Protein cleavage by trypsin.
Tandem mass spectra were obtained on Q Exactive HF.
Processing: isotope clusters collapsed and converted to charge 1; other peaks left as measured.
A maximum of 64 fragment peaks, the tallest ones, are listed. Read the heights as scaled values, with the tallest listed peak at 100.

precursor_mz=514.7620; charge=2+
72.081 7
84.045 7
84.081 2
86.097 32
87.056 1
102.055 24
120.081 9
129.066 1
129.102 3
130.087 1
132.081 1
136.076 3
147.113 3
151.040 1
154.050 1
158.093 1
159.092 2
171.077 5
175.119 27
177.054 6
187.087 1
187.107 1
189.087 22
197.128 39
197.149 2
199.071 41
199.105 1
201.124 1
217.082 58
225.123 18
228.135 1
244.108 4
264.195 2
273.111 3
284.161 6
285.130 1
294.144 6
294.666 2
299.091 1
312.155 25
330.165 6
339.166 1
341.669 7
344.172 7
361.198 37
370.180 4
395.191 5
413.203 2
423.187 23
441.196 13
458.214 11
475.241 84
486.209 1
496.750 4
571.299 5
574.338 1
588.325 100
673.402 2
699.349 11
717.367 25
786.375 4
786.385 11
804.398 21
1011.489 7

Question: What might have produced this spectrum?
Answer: (pyro)-QLSELNWR
Assignment confidence: 0.99
Alternative assignments: none

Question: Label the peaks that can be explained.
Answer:
* 175.12 = y1 +R
* 361.20 = y2 +W
* 475.24 = y3 +N
* 588.33 = y4 +L
* 294.67 = y4++
* 717.37 = y5 +E
* 804.40 = y6 +S
* 225.12 = b2 +(pyro)-QL
* 312.16 = b3 +S
* 441.20 = b4 +E
* 158.09 = y1-NH3
* 344.17 = y2-NH3
* 458.21 = y3-NH3
* 571.30 = y4-NH3
* 699.35 = y5-H2O
* 786.39 = y6-H2O
* 294.14 = b3-H2O
* 423.19 = b4-H2O
* 84.05 = a1
* 197.13 = a2
* 284.16 = a3
* 413.20 = a4
* 189.09 = int. SE-CO
* 199.07 = int. SE-H2O
* 201.12 = int. LS
* 217.08 = int. SE
* 228.14 = int. LN
* 330.17 = int. LSE
* 86.10 = imm. L/I
* 87.06 = imm. N
* 102.06 = imm. E
* 159.09 = imm. W

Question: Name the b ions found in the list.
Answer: b2, b3 and b4.

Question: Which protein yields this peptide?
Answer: Phospholipase D gamma 1 (PLDGAMMA1, Q9T053), residues 795 to 802; number of other genes with the same peptide: 7.

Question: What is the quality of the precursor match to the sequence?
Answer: With a calculated m/z of 514.7616, the error comes to +0.7 ppm.